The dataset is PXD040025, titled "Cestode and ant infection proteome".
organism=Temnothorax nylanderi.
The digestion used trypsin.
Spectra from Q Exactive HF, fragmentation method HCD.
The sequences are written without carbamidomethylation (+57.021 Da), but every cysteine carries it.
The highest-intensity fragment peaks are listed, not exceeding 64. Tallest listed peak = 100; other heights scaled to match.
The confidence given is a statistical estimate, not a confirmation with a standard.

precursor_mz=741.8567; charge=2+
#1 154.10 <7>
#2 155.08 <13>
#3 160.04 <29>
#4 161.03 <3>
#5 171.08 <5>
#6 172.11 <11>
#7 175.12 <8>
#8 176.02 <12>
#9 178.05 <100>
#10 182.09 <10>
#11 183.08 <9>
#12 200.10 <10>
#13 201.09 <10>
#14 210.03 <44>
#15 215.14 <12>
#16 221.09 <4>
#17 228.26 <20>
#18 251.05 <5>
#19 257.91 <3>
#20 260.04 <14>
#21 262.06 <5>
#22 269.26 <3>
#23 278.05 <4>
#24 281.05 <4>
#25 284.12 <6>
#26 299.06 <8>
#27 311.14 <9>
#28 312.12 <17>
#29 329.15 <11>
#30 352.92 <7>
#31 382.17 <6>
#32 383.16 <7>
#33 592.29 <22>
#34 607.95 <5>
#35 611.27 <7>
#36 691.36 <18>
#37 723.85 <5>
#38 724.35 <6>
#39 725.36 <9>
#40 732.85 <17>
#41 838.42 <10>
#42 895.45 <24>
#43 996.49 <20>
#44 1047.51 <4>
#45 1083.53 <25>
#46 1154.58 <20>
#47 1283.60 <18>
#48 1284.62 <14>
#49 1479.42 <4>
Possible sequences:
1. QAEASTGFVGCISR	firm, 99%
Modified residues: only the fixed ones | Chemical formula: C61H99N19O22S | Calculated mass: 1481.6933 Da | Cleavages seen: 9 of 13 | Residues the ladder does not order: Q1-A2, G10-S13
Identified fragments:
175.12	y1
592.29	y5
691.36	y6
838.42	y7
895.45	y8
996.49	y9
1083.53	y10
1154.58	y11
1283.60	y12
200.10	b2
329.15	b3
182.09	b2-H2O
183.08	b2-NH3
311.14	b3-H2O
312.12	b3-NH3
382.17	b4-H2O
383.16	b4-NH3
172.11	a2
732.85	prec-H2O²⁺
201.09	int AE